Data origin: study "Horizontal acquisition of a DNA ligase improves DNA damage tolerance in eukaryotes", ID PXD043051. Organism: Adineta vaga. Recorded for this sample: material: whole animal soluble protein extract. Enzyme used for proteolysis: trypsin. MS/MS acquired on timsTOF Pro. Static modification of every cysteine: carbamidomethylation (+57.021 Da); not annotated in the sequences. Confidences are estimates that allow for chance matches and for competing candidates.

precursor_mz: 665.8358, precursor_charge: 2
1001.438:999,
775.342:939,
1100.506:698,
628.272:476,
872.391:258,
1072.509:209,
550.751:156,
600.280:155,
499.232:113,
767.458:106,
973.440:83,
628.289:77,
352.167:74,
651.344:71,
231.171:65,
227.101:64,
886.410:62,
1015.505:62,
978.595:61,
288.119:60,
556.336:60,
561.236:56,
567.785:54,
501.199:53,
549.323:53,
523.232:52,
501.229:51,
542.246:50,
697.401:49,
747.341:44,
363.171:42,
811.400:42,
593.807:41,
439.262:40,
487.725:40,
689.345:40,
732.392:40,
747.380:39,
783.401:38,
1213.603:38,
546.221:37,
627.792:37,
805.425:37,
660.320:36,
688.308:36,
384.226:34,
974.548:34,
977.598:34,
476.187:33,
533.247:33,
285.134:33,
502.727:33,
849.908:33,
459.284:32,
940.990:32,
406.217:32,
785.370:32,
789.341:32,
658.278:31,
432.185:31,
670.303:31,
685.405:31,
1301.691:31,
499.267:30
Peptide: DVHFEFPEVLV (prob. 0.99)
Modifications: none
Chemical formula: C64H91N13O18
Monoisotopic mass: 1329.6605 Da
Precursor mass error: -2.6 ppm
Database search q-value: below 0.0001
Annotation:
227.101,int(PE)
231.171,y2
285.134,int(HF)
352.167,b3
459.284,y4
499.232,b4
501.229,b8²⁺
550.751,b9²⁺
556.336,y5
600.280,a5
628.272,b5
685.405,y6-H2O
775.342,b6
872.391,b7
973.440,a8
1001.438,b8
1072.509,a9
1100.506,b9
1213.603,b10